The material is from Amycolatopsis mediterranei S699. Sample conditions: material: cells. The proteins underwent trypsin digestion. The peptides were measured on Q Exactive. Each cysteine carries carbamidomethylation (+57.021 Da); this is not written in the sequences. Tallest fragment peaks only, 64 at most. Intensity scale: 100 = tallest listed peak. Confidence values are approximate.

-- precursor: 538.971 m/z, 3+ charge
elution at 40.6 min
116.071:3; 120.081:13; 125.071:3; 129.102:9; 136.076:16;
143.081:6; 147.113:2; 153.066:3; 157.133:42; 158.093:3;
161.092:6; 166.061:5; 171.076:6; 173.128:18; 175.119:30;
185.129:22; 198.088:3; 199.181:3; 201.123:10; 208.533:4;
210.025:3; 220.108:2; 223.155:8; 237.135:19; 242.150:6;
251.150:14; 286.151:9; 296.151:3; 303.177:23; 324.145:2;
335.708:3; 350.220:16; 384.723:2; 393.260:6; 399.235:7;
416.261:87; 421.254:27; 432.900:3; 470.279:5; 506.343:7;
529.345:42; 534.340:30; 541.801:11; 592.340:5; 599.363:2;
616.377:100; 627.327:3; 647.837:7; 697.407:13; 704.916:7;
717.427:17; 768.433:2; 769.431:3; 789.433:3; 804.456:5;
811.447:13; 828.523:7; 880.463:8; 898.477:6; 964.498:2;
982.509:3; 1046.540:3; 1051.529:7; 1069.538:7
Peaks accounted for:
ion	m/z
y1	175.119
y2	303.177
y3	416.261
y4	529.345
y5	616.377
y6	717.427
y7	804.456
b2	185.129
b4	421.254
b5	534.340
b6	697.407
b7	811.447
b8	898.477
y1-17	158.093
y2-17	286.151
y3-17	399.235
b8-18	880.463
b10-17	1069.538
a2	157.133
a4	393.260
a5	506.343
internal-SI-28	173.128
internal-SI	201.123
internal-HI-28	223.155
internal-VH	237.135
internal-LQ	242.150
internal-HI	251.150
internal-IVH	350.220
immonium Y	136.076
Hits:
#1 AIVHIYNSTSILQR [0.99]
Modified residues: none | Theoretical neutral mass: 1613.8889 Da | Backbone bonds with an ion: 11 of 13 | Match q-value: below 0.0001 | From protein: 2-isopropylmalate synthase (leuA, A0A9R0P722) | Order taken from the database: A1-I2, V3-H4